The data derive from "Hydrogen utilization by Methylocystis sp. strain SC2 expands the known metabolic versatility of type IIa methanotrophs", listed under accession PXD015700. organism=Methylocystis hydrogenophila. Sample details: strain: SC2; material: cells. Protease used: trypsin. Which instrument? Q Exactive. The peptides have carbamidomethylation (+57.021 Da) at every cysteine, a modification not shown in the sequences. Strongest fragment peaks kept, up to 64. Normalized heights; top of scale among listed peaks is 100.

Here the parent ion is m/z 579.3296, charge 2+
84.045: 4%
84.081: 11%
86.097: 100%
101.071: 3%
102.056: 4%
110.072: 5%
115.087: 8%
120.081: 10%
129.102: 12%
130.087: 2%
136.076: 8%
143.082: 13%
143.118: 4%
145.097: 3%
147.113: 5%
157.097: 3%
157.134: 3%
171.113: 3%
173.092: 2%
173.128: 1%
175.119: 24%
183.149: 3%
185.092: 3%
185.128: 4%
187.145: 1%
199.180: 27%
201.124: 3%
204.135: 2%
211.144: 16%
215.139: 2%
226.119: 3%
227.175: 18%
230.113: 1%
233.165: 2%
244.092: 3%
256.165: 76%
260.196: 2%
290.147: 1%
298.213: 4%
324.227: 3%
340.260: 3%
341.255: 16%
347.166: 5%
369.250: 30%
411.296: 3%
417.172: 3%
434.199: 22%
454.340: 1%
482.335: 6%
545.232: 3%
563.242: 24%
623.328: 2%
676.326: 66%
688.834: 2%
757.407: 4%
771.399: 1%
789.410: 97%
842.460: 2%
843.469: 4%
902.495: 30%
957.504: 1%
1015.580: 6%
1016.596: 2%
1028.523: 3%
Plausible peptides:
#1 AALIILESGDR (0.99)
PTMs: none
Molecular formula: C50H88N14O17
Theoretical neutral mass: 1156.6452 Da
Intensity explained: 81%
Order not shown by the fragments: none
Assigned peaks:
84.045: 4% [imm(E-H2O)]
84.081: 11% [?]
86.097: 100% [imm(L/I)]
101.071: 3% [?]
102.056: 4% [imm(E)]
110.072: 5% [?]
115.087: 8% [a2]
120.081: 10% [?]
129.102: 12% [?]
130.087: 2% [?]
136.076: 8% [?]
143.082: 13% [b2]
143.118: 4% [?]
145.097: 3% [?]
147.113: 5% [?]
157.097: 3% [?]
157.134: 3% [internal AL-CO]
171.113: 3% [?]
173.092: 2% [?]
173.128: 1% [?]
175.119: 24% [y1]
183.149: 3% [?]
185.092: 3% [?]
185.128: 4% [internal AL]
187.145: 1% [?]
199.180: 27% [internal LI-CO]
201.124: 3% [?]
204.135: 2% [?]
211.144: 16% [?]
215.139: 2% [?]
226.119: 3% [?]
227.175: 18% [internal LI]
230.113: 1% [?]
233.165: 2% [?]
244.092: 3% [?]
256.165: 76% [b3]
260.196: 2% [?]
290.147: 1% [y2]
298.213: 4% [internal ALI]
324.227: 3% [?]
340.260: 3% [internal LII]
341.255: 16% [a4]
347.166: 5% [y3]
369.250: 30% [b4]
411.296: 3% [internal ALII]
417.172: 3% [y4-NH3]
434.199: 22% [y4]
454.340: 1% [a5]
482.335: 6% [b5]
545.232: 3% [y5-H2O]
563.242: 24% [y5]
623.328: 2% [?]
676.326: 66% [y6]
688.834: 2% [?]
757.407: 4% [?]
771.399: 1% [y7-H2O]
789.410: 97% [y7]
842.460: 2% [?]
843.469: 4% [?]
902.495: 30% [y8]
957.504: 1% [?]
1015.580: 6% [y9]
1016.596: 2% [?]
1028.523: 3% [?]